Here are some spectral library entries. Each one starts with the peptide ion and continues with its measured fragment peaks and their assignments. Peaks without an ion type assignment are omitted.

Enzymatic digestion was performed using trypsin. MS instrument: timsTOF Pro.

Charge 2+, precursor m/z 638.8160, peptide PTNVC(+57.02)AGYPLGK
289.092 [7] int C(+57.02)AG
295.135 [21] b3-H2O
313.148 [33] b3
317.214 [8] y3
384.219 [24] a4
396.256 [8] y4-H2O
412.217 [36] b4
414.266 [100] y4
572.242 [12] b5
577.325 [7] y5
581.776 [7] y11-NH3++
634.349 [42] y6
643.280 [6] b6
683.267 [8] b7-NH3
700.298 [16] b7
705.379 [37] y7
835.365 [14] a8
845.345 [8] b8-H2O
848.389 [7] y8-NH3
863.364 [30] b8
865.414 [91] y8
964.484 [27] y9
1078.526 [41] y10
1179.566 [15] y11
Est. probability: 99%

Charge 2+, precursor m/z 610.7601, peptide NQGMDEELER
417.238 [18] y3
544.733 [17] y9-H2O++
546.278 [14] y4
657.307 [19] y5-H2O
675.321 [54] y5
790.348 [47] y6
921.391 [26] y7
961.396 [12] y8-NH3
978.409 [100] y8
1089.449 [14] y9-NH3
Est. probability: 99%